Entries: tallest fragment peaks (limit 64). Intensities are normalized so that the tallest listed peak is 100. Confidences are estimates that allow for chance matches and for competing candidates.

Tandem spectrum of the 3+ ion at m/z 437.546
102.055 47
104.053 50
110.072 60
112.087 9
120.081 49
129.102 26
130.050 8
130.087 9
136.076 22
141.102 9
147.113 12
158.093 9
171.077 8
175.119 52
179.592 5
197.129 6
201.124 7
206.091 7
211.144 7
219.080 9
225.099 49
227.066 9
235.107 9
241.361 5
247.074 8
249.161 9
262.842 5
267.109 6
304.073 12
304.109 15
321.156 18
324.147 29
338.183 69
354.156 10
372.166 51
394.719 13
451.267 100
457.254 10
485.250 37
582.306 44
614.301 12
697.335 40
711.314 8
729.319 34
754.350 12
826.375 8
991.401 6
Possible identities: {"HSFLEDMLYR": "secure"}
Modified residues: none; Molecular formula: C59H87N15O17S; Calculated mass: 1309.6125 Da; Cleavages seen: 8 of 9; Residues whose order the peaks leave open: H1-S2
Peak identities: 102.055 = imm. E, 104.053 = imm. M, 110.072 = imm. H, 112.087 = imm. R-NH3, 120.081 = imm. F, 136.076 = imm. Y, 158.093 = y1-NH3, 175.119 = y1, 219.080 = int DM-CO, 225.099 = b2, 235.107 = int SF, 247.074 = int DM, 321.156 = y2-NH3, 338.183 = y2, 354.156 = b3-H2O, 372.166 = b3, 451.267 = y3, 457.254 = a4, 485.250 = b4, 582.306 = y4, 614.301 = b5, 697.335 = y5, 711.314 = b6-H2O, 729.319 = b6, 826.375 = y6

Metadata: organism=Maribacter sp. MAR_2009_72. Experimental condition: strain: MAR_2009_72 (DSM 29384); material: cells; medium: HaHa_100V with 0.3 g/L casamino acids; treatment: galactose; dose: 2 g/L; time: harvest at OD600 0.25. Digest: trypsin. Fragmentation was carried out by HCD, with Q Exactive HF as the instrument.